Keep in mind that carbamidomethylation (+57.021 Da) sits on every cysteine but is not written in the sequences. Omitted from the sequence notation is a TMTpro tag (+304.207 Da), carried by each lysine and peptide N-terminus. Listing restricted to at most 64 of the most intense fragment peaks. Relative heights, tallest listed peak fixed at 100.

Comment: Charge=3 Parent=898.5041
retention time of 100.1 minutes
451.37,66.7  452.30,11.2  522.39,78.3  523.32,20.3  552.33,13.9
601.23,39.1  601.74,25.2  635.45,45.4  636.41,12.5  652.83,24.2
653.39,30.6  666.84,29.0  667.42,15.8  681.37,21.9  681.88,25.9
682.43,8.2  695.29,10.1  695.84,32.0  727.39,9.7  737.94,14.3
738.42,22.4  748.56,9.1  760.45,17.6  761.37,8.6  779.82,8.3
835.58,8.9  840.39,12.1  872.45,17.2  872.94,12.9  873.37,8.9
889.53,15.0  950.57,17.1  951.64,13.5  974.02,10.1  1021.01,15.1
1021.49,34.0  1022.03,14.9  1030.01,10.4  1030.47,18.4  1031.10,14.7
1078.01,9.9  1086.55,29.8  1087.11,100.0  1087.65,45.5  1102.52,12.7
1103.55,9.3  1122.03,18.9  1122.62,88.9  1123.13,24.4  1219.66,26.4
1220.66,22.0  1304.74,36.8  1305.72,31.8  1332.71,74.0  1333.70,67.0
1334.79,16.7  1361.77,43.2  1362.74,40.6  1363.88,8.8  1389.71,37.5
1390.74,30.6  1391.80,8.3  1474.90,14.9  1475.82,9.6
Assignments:
y1: 451.37
y1 iso1: 452.30
y2: 522.39
y2 iso1: 523.32
b10-18(2+): 601.23
y3: 635.45
y3 iso1: 636.41
y9(2+): 652.83
b11(2+): 666.84
y10(2+): 681.88
b12(2+): 695.84
y11(2+): 738.42
y4: 748.56
b5: 760.45
b5 iso1: 761.37
y5: 835.58
b15(2+): 872.45
b6: 889.53
y6: 950.57
b18-18(2+): 1021.01
b18(2+): 1030.01
b19(2+): 1086.55
b9-18: 1102.52
b9-18 iso1: 1103.55
b20(2+): 1122.03
b10: 1219.66
b10 iso1: 1220.66
y9: 1304.74
y9 iso1: 1305.72
b11: 1332.71
b11 iso1: 1333.70
y10: 1361.77
y10 iso1: 1362.74
b12: 1389.71
b12 iso1: 1390.74
y11: 1474.90
y11 iso1: 1475.82
Best match: LDAGVESGSVIGPAWDSLLAK (confidence 0.99)
Modified residues: only the fixed ones
Elemental formula: C109[13C]14H199N25[15N]4O37
Precursor error: -1.0 ppm
Cleavages seen: 11 of 20
Precursor neutral mass: 2692.490 Da
Order not fixed by the main ion series: L1-V5, S7-V10, P13-W15

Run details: The sample originates from Streptomyces formicae. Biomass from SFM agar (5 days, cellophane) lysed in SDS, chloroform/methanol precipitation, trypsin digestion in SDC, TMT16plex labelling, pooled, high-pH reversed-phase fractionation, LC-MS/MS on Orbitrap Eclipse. The sample: material: whole-cell biomass; medium: SFM agar; time: 5 days growth. The protease used was trypsin. These are CID spectra acquired on Orbitrap Eclipse. Fragment masses are of low resolution, good to about 0.5 m/z.